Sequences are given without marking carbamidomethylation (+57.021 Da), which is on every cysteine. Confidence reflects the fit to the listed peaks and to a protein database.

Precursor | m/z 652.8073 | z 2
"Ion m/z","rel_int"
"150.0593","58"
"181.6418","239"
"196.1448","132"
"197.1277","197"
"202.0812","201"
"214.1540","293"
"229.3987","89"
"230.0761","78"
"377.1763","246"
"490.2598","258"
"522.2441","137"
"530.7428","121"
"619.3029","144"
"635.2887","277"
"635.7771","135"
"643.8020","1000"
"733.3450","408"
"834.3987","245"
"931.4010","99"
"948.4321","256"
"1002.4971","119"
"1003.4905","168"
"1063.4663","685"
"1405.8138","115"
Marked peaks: 377.18 y3; 490.26 y4; 619.30 y5; 733.35 y6; 834.40 y7; 948.43 y8; 1063.47 y9; 931.40 y8-NH3; 214.15 a2; 643.80 precursor-H2O^2+; 202.08 internal DN-CO; 230.08 internal DN
Interpretation: QLDNTNEIRDS, secure
Formula: C51H85N17O23; Precursor error: -0.3 ppm; Intensity explained: 69%; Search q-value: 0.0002; Protein match: Ras-like protein 1 (RAS1, P01119); Position in protein: 184-194; Species: Saccharomyces cerevisiae; Observed mass: 1303.600 Da; Cleavage: one end was not made by the enzyme; Stretches of unproven order: Q1-L2, R9-S11

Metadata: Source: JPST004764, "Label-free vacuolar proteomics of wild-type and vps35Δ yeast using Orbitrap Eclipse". Taxon: Saccharomyces cerevisiae. The study asks which proteins, especially retromer cargoes, accumulate in the vacuole when the retromer subunit Vps35 is missing. Vacuoles were isolated from wild-type and vps35 deletion budding yeast grown to stationary phase and compared by label-free proteomics. Experimental condition: strain: BY4741; material: isolated vacuoles; genotype: wild type; time: stationary phase. Enzyme used for proteolysis: trypsin. The mass spectrometer used was Orbitrap Eclipse, with HCD as the fragmentation method.